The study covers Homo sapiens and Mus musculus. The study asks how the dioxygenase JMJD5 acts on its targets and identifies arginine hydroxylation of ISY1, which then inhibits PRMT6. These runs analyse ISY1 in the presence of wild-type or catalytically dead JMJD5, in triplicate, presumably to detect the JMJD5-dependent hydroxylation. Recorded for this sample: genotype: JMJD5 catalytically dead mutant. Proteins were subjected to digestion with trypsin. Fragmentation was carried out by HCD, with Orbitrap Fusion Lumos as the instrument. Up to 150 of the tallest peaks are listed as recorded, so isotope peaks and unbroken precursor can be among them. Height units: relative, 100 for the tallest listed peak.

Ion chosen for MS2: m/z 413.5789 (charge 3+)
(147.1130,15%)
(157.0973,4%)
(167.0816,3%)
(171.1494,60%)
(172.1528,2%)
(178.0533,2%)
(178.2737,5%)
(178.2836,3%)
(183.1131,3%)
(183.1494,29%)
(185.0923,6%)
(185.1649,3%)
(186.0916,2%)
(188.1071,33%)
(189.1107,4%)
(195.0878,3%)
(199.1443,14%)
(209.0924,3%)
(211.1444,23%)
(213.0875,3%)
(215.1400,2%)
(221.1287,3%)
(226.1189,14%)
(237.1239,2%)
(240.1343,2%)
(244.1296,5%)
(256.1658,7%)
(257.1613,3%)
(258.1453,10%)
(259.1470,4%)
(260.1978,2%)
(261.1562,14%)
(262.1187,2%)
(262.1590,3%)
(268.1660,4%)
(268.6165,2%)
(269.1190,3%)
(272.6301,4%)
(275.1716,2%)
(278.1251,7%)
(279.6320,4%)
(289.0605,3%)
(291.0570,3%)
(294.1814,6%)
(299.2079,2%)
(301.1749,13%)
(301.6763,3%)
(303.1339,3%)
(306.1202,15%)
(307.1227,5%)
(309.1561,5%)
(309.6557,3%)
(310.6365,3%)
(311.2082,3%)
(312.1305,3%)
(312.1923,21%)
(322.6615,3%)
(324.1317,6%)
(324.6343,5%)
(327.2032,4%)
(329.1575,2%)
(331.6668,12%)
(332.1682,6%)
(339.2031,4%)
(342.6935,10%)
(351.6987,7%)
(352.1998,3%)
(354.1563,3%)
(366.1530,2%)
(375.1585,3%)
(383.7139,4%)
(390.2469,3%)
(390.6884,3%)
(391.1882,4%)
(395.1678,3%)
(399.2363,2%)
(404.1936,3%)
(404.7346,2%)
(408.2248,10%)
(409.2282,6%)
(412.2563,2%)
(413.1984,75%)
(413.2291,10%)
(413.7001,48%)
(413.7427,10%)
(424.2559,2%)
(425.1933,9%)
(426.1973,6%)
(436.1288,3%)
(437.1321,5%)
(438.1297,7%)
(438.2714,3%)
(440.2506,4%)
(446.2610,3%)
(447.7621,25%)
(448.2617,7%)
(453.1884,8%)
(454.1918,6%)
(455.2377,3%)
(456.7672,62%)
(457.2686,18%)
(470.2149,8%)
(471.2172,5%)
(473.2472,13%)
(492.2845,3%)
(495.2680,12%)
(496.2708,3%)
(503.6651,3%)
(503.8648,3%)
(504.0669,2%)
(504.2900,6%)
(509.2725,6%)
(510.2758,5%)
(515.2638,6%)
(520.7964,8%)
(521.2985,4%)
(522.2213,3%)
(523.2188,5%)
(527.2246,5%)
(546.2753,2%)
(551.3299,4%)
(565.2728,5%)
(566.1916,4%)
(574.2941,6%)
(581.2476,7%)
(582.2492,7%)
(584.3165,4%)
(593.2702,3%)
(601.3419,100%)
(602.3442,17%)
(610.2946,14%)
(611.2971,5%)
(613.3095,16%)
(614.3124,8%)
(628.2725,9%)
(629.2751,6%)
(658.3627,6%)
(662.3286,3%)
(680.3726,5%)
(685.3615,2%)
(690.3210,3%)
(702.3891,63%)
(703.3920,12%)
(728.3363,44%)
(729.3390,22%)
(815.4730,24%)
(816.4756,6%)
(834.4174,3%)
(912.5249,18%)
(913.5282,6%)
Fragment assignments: 147.1130: y1, 157.0973: int. VG, 171.1494: a2, 172.1528: a2 13C, 183.1494: int. PL-28, 199.1443: b2, 211.1444: int. PL, 215.1400: int. LT, 226.1189: int. GAP, 256.1658: b3, 294.1814: int. PLT-18, 299.2079: a4, 301.1749: y5^2, 301.6763: y5^2 13C, 312.1923: int. PLT, 327.2032: b4, 339.2031: int. GAPL, 342.6935: y6-18^2, 351.6987: y6^2, 352.1998: y6^2 13C, 390.2469: y3, 399.2363: y7-18^2, 424.2559: b5, 447.7621: y8-18^2, 448.2617: y8-18^2 13C, 455.2377: int. PNSR, 456.7672: y8^2, 457.2686: y8^2 13C, 492.2845: y9^2, 504.2900: y4, 520.7964: y10^2, 521.2985: y10^2 13C, 584.3165: y5-17, 601.3419: y5, 602.3442: y5 13C, 685.3615: y6-17, 702.3891: y6, 703.3920: y6 13C, 815.4730: y7, 816.4756: y7 13C, 912.5249: y8, 913.5282: y8 13C
Likeliest peptide: VVGAPLTPNSRK
Confidence in the match: almost certain
Runners-up: n/a
Molecular formula: C54H95N17O16
Bond coverage: 9 of 11
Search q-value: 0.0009
Peptide ends: one end was not made by the enzyme
Residues the ladder does not order: S10-R11